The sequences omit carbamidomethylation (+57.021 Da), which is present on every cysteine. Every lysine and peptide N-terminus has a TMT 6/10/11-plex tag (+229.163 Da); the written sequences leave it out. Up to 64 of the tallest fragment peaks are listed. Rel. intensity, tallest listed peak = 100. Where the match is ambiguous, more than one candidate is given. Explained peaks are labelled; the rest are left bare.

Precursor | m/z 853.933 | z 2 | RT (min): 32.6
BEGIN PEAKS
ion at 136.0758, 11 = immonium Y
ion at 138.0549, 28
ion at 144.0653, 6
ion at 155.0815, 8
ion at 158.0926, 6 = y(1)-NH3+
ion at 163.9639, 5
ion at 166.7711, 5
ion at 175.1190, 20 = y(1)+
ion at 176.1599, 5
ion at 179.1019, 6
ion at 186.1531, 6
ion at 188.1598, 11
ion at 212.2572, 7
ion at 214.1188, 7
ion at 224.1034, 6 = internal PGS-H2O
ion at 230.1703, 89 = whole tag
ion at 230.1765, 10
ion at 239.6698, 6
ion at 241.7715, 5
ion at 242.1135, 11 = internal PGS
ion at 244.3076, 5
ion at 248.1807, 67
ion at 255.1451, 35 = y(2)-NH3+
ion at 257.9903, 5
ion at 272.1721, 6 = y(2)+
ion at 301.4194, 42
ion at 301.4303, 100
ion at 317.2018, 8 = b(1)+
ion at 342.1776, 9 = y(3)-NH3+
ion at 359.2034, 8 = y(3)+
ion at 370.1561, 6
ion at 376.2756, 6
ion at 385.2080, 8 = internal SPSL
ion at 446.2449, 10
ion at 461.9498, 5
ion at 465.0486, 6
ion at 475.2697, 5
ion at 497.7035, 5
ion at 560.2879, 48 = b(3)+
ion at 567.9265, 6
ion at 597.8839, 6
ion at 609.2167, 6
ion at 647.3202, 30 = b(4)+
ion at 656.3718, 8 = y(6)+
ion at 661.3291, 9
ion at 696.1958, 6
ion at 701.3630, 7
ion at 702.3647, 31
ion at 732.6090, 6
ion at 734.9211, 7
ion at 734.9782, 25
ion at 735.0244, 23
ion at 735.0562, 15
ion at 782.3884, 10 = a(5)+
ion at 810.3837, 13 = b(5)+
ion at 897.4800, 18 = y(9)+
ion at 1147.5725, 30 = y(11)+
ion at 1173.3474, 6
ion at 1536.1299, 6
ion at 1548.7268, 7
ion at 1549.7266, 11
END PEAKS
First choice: SQDSYPGSPSLSPR [secure, 99%]
PTMs: only the fixed ones
Chemical formula: C70[13C]4H116N19[15N]O26
Cleavages seen: 8 of 13
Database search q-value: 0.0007
Source protein: Ran-binding protein 10 (Ranbp10, Q6VN19)
Residues: 358-371
Neutral mass: 1705.851 Da

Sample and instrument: The analysed material came from Mus musculus. Sample conditions: run type: fraction series; material: hippocampus; time: 12 months of age; extract: RIPA-insoluble fraction (8 M urea, 2% SDS); tmt mix: wild type and N40K transgenic; fraction: 29. The digesting enzyme was trypsin. Instrument = Q Exactive HF; fragmentation = HCD.